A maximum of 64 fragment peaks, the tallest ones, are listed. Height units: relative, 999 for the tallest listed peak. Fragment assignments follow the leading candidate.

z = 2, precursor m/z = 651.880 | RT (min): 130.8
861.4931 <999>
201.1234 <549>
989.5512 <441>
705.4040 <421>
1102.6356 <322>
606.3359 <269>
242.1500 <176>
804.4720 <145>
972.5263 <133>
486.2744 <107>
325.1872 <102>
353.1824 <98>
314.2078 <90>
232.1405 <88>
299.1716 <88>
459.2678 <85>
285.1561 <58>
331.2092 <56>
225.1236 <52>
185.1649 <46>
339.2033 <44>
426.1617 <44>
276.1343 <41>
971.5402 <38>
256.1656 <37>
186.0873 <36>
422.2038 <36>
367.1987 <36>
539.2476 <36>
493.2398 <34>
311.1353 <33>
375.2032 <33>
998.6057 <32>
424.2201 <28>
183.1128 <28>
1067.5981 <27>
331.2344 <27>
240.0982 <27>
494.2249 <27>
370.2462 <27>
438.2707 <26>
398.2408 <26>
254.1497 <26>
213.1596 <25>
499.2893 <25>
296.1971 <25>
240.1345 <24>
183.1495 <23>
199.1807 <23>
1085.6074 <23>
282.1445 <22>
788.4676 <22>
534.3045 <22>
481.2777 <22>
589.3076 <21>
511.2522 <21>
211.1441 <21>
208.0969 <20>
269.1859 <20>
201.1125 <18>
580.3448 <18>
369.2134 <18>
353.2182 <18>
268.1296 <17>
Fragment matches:
861.4931,y8
201.1234,b2
989.5512,y9
705.4040,y6
1102.6356,y10
606.3359,y5
242.1500,int. LQ
804.4720,y7
972.5263,y9-NH3
314.2078,b3
232.1405,y2
299.1716,int. LQG
459.2678,y4
285.1561,int. QGV
331.2092,y3
185.1649,int. VL-CO
276.1343,int. FQ
256.1656,int. GVV
186.0873,int. QG
375.2032,int. VFQ
183.1128,b2-H2O
398.2408,int. VLQG
213.1596,int. VL
499.2893,b5
296.1971,b3-H2O
1085.6074,y10-NH3
481.2777,b5-H2O
589.3076,y5-NH3
580.3448,b6-H2O
Sequence: TVLQGVVFQVGR (confidence 99%)
Mods: none | Share of listed intensity explained: 78% | Backbone bonds with an ion: 9 of 11 | Protein match: DNA ligase (ligA, Q8KF74) | Location: 329-340 | Protein's organism: Chlorobaculum tepidum | Residues the ladder does not order: T1-V2, G11-R12

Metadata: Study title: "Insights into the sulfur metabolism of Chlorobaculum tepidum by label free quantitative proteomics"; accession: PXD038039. Species: Chlorobaculum tepidum TLS. Recorded for this sample: material: whole cell lysate; time: 40 hours post incubation. The proteins had been digested by trypsin. Frag. method: HCD.